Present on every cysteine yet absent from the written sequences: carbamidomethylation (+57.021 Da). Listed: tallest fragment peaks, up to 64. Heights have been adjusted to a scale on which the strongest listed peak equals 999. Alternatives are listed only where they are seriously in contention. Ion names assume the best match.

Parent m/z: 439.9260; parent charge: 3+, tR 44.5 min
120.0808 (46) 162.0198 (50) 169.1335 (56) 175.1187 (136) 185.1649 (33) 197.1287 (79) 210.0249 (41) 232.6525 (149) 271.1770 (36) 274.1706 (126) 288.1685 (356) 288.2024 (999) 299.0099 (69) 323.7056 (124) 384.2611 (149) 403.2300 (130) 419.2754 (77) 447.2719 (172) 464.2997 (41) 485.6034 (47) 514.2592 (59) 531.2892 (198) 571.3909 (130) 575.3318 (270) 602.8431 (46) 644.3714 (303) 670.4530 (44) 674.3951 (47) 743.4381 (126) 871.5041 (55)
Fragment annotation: 175.1187: y1 +R, 288.2024: y2 +L, 403.2300: y3 +D, 531.2892: y4 +Q, 644.3714: y5 +L, 743.4381: y6 +V, 871.5041: y7 +Q, 197.1287: b2 +[Delta:H(2)C(2)]-LG, 447.2719: b4 +LH, 575.3318: b5 +Q, 288.1685: b5^2+, 674.3951: b6 +V, 271.1770: y2-NH3, 514.2592: y4-NH3, 169.1335: a2, 419.2754: a4
Peptide candidates: {"[Delta:H(2)C(2)]-LGLHQVLQDLR": "likely, 80%", "something unlisted": "long shot, 20%"}
Precursor neutral mass: 1316.756 Da

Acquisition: Taxon: Homo sapiens. Digestion protease: trypsin. How were the spectra acquired? On Q Exactive, using HCD.